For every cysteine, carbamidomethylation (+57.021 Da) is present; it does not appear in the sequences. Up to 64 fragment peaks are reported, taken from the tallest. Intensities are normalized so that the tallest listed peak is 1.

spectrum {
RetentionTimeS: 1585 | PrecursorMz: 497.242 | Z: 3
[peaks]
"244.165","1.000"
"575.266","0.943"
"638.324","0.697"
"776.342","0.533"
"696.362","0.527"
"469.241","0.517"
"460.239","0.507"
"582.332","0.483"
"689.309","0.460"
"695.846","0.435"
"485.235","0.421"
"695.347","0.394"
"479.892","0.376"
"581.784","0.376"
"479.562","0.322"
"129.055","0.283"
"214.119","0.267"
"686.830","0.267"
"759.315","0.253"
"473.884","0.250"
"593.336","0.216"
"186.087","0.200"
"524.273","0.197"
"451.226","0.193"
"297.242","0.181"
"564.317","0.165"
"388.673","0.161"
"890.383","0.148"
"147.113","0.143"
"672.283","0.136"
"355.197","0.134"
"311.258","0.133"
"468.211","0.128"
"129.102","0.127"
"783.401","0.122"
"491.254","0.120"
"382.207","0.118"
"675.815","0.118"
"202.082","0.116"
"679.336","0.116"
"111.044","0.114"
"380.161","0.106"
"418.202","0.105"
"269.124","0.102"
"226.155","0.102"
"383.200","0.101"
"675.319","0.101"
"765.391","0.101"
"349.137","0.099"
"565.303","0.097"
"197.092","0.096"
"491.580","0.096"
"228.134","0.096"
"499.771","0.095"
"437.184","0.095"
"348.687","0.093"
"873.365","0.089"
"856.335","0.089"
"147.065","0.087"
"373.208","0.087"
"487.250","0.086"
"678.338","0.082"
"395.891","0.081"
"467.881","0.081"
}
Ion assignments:
147.11  y1 +K
244.17  y2 +P
373.21  y3 +E
460.24  y4 +S
575.27  y5 +D
689.31  y6 +N
776.34  y7 +S
388.67  y7²⁺
890.38  y8 +N
186.09  b2 +NA
487.25  b5 +TLS
129.10  y1-H2O
226.16  y2-H2O
355.20  y3-H2O
672.28  y6-NH3
759.32  y7-NH3
380.16  y7-NH3²⁺
873.37  y8-NH3
437.18  y8-NH3²⁺
679.34  y13-H2O²⁺
269.12  b3-H2O
382.21  b4-H2O
469.24  b5-H2O
696.36  b7-H2O
783.40  b8-H2O
202.08  internal NS
228.13  internal LN
Possible sequences:
1) NATLSLNSNDSEPK - 0.99
Theoretical neutral mass: 1488.7056 Da
Protein: Advillin (AVIL, O75366)
Organism: Homo sapiens
Neutral mass: 1488.704 Da

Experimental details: Taxon: Homo sapiens. Peptides were generated by digestion with trypsin. The fragmentation method was HCD.